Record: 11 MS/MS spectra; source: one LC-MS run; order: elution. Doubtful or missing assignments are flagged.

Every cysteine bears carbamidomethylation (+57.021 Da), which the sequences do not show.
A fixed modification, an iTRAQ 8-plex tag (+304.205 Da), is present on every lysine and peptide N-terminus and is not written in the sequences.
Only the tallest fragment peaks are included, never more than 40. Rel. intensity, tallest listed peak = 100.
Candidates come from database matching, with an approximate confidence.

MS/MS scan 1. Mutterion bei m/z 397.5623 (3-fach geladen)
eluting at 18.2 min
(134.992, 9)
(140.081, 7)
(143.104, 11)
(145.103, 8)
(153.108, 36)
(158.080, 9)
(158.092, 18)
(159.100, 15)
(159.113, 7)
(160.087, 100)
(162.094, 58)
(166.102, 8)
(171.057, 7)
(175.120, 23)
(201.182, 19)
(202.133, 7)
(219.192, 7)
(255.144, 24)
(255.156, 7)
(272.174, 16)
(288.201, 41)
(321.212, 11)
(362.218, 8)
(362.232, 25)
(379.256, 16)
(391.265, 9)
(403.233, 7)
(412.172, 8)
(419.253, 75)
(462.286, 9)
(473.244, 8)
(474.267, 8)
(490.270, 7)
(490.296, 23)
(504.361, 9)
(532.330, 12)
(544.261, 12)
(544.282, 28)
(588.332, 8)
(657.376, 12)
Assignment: AVGNAADIR
Match confidence: 75%
Also possible: other (confidence 25%)
Fragment assignments:
175.12,y1+
288.20,y2+
403.23,y3+
474.27,y4+
532.33,b3+
158.09,y1-NH3+

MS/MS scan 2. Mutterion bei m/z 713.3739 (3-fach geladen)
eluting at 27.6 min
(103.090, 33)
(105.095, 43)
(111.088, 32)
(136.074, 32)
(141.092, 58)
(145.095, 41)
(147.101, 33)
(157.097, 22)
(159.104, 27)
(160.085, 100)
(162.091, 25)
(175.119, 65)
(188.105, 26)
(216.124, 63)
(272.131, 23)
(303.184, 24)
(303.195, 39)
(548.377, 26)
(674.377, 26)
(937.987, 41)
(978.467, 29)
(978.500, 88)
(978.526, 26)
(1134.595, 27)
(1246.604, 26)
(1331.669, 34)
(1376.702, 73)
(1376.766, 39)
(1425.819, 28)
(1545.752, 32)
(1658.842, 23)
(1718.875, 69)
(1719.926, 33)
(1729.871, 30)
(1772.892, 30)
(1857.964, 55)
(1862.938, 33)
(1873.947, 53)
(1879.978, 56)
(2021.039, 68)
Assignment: unknown

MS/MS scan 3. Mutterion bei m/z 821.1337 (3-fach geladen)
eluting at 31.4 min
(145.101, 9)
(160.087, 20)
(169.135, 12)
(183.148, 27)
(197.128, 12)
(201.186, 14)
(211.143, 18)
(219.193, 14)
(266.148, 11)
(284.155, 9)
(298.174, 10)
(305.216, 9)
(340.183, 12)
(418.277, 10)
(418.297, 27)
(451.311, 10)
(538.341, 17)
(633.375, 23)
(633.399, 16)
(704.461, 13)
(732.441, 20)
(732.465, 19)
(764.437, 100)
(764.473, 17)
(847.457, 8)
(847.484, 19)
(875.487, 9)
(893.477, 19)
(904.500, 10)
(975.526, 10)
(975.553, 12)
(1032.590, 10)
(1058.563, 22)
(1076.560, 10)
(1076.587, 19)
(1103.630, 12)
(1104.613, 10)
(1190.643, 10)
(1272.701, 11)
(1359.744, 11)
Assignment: LSQVNGATPVSPIEPESK
Match confidence: 90%
PTMs: only the fixed ones
Organism: Mus musculus
Fragment assignments:
451.31,y1+
538.34,y2+
764.44,y4+
893.48,y5+
1103.63,y7+
1190.64,y8+
418.30,b1+
633.40,b3+
732.47,b4+
875.49,y5-H2O+
1272.70,y9-NH3+
1058.56,b8-NH3+
183.15,internal PI-CO
197.13,internal PV
211.14,internal PI
266.15,internal PVS-H2O
284.16,internal PVS
298.17,internal TPV
340.18,internal PIE

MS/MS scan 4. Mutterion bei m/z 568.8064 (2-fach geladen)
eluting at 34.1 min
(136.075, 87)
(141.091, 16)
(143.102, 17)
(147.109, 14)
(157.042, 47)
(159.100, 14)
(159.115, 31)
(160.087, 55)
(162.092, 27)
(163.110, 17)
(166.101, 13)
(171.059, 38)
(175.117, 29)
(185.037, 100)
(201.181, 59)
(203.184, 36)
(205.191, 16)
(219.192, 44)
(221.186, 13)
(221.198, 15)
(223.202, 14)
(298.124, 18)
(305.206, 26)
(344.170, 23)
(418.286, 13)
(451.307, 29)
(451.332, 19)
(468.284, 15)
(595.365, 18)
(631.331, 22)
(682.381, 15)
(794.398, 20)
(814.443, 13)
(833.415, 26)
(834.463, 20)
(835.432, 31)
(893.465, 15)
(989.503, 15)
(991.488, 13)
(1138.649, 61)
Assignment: no confident match

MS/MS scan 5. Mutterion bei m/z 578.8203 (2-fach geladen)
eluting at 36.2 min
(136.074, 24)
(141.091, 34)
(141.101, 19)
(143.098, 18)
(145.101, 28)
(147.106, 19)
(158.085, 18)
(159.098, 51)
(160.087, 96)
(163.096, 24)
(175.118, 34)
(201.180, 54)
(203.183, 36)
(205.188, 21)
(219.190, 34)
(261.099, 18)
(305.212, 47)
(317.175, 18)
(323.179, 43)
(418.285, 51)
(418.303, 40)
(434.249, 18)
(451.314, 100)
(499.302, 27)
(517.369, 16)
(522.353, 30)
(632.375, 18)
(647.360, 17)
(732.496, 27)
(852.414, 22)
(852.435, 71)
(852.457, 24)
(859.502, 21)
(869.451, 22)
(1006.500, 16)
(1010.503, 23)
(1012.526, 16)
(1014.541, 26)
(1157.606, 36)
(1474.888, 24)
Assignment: SSWFGLR
Match confidence: 40%
Also possible: other (confidence 60%)
Fragment assignments:
175.12,y1+
869.45,b5+
305.21,cleaved tag

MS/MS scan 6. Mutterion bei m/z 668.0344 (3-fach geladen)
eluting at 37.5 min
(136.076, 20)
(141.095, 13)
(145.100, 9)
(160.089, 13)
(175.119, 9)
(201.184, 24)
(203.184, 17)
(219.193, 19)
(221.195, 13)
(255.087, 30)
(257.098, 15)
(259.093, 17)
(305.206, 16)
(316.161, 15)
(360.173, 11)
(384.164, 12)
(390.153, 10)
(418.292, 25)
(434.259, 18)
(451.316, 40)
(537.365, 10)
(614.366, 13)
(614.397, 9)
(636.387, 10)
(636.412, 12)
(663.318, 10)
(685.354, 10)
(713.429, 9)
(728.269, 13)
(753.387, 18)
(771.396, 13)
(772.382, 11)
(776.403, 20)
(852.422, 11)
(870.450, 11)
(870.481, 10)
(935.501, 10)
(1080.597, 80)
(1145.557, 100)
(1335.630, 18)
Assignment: no confident match

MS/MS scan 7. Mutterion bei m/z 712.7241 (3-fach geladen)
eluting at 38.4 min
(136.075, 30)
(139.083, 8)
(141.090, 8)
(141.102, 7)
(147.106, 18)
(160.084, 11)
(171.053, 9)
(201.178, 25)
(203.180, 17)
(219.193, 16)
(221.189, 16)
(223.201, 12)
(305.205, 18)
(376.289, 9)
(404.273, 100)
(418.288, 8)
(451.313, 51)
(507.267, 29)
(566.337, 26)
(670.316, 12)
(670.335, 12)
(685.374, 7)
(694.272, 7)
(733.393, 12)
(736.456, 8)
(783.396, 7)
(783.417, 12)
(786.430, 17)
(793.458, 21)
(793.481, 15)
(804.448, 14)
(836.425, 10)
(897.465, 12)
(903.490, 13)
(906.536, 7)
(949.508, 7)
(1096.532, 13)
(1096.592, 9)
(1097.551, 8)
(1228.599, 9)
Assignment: none found

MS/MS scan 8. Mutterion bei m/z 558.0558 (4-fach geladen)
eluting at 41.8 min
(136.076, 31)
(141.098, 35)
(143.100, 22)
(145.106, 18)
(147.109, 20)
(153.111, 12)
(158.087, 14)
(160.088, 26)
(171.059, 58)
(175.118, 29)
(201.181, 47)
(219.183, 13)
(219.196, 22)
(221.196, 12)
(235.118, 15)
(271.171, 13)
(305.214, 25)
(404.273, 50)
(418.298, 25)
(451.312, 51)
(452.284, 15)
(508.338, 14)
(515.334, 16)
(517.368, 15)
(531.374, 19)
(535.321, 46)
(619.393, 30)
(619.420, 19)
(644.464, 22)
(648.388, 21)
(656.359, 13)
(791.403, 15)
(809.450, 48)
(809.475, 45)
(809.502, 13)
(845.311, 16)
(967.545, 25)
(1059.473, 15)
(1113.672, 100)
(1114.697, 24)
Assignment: unassigned

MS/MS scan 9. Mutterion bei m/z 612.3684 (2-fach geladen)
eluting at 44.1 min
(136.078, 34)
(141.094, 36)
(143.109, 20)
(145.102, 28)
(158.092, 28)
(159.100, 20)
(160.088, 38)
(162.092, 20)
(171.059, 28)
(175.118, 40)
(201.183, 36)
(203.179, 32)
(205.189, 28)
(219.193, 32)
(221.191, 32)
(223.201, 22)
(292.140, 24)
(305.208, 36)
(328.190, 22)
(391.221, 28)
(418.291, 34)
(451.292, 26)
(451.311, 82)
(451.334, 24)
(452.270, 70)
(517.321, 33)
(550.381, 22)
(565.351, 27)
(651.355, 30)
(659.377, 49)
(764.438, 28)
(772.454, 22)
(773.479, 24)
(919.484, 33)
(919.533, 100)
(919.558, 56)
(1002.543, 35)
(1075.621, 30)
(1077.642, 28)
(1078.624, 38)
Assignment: FLSQVLGR
Match confidence: 60%
Also possible: other (confidence 40%)
Fragment assignments:
175.12,y1+
659.38,y6+
772.45,y7+
158.09,y1-NH3+

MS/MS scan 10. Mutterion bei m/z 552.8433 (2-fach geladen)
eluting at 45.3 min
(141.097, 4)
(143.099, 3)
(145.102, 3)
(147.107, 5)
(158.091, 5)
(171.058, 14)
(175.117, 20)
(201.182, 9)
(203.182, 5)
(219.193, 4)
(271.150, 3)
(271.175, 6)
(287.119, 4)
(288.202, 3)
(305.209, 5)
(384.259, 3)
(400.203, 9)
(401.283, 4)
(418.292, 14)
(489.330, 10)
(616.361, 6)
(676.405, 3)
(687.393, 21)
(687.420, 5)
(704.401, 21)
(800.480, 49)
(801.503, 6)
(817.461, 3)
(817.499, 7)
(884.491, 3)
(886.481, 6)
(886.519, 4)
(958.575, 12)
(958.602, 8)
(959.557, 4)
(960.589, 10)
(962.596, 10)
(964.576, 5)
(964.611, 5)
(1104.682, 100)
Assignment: LASRPTR
Match confidence: 15%
Also possible: IGRGELR (confidence 10%); LADGRLR (confidence 10%); IADGRLR (confidence 10%); other (confidence 55%)
Fragment assignments for the first candidate:
175.12,y1+
616.36,y5+
687.39,y6+
418.29,b1+
489.33,b2+
158.09,y1-NH3+
305.21,cleaved tag

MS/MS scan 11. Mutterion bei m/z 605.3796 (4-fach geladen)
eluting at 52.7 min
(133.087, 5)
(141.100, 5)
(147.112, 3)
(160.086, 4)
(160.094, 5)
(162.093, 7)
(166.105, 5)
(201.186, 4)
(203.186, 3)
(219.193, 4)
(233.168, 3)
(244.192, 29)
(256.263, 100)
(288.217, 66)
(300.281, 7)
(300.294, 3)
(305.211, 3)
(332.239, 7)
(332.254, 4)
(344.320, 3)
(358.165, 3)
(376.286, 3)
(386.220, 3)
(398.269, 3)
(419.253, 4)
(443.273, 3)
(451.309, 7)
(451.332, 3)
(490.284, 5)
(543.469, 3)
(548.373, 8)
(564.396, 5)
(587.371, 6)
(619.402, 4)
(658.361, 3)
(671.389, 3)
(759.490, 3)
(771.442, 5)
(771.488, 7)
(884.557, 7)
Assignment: no confident match

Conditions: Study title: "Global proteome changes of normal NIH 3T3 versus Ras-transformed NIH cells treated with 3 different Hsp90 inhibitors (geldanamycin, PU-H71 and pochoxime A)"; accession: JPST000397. Species: Mus musculus. Recorded for this sample: material: cultured fibroblast cells; time: 24 h treatment; medium: DMEM with 10% fetal bovine serum; mixed in run: normal NIH-3T3 and Ras-transformed NIH-3T3 cells treated with vehicle (DMSO), geldanamycin, PU-H71 or pochoxime A. The protease used was trypsin. Run on TripleTOF 5600.